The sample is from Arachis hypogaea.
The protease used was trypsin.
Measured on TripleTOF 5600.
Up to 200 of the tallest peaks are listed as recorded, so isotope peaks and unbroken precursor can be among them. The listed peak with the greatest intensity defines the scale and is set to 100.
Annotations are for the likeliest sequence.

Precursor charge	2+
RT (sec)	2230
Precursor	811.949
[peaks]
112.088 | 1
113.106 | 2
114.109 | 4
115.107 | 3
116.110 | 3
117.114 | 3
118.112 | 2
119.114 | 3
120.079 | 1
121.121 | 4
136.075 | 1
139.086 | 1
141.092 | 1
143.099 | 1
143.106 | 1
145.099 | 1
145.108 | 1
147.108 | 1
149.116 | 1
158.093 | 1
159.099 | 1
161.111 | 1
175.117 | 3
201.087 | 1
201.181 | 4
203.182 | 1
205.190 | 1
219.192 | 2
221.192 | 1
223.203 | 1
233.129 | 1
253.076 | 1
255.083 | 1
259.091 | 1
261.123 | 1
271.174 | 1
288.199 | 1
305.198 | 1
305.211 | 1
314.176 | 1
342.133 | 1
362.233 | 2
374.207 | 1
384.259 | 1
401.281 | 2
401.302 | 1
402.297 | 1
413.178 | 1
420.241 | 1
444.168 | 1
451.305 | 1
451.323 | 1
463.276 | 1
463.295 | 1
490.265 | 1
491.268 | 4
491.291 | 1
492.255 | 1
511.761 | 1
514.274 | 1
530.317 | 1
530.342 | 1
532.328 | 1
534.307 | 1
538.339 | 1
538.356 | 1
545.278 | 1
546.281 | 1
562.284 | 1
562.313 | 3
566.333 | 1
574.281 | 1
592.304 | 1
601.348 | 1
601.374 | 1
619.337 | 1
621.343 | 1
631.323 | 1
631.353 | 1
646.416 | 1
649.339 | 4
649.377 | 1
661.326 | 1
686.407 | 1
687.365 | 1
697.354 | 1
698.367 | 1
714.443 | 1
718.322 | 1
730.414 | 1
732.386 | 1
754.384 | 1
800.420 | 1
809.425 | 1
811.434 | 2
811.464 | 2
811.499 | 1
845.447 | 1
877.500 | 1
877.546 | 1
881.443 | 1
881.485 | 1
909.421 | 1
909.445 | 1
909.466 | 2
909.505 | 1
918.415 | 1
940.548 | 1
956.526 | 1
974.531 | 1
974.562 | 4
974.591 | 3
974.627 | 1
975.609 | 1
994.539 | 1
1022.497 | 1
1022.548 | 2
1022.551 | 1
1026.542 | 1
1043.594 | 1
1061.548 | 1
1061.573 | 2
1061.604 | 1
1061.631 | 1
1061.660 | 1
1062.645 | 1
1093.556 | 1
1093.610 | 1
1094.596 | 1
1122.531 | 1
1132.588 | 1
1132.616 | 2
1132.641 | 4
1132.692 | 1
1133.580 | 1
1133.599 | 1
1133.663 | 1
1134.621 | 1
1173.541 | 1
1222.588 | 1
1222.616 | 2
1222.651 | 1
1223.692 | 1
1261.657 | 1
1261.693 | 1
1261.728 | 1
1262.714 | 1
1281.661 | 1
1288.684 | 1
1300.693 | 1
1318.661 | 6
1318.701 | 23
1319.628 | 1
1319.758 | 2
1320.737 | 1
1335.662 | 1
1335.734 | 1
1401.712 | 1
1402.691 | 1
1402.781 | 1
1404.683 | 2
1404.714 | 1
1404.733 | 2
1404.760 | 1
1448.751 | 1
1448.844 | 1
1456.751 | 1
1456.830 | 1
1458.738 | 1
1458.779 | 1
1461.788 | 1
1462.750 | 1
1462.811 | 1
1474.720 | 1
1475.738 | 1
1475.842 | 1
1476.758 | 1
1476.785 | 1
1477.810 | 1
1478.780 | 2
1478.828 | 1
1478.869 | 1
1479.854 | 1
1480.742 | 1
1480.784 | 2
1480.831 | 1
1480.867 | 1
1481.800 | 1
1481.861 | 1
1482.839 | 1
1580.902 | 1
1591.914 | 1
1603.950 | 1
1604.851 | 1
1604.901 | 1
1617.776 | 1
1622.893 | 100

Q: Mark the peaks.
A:
113.106	tag reporter
114.109	tag reporter
115.107	tag reporter
116.110	tag reporter
117.114	tag reporter
118.112	tag reporter
119.114	tag reporter
121.121	tag reporter
136.075	Y immonium
158.093	y(1)-NH3
175.117	y(1)
271.174	y(2)-NH3
288.199	y(2)
305.211	cleaved tag
362.233	b(1)
384.259	y(3)-NH3
401.281	y(3)
463.276	a(2)
491.268	b(2)
534.307	a(3)
562.313	b(3)
601.374	y(5)
631.323	b(4)-H2O
631.353	y(11)(2+)
649.339	b(4)
714.443	y(6)
877.500	y(7)
909.466	b(6)
974.562	y(8)
1022.548	b(7)
1043.594	y(9)-H2O
1061.604	y(9)
1132.641	y(10)
1222.616	b(9)
1261.693	y(11)
1622.893	prec

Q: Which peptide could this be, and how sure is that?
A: [+304.2054]-GEASPYLAELLR, probability 0.99

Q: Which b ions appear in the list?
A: b1, b2, b3, b4, b6, b7 and b9.

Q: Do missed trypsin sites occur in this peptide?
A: Zero.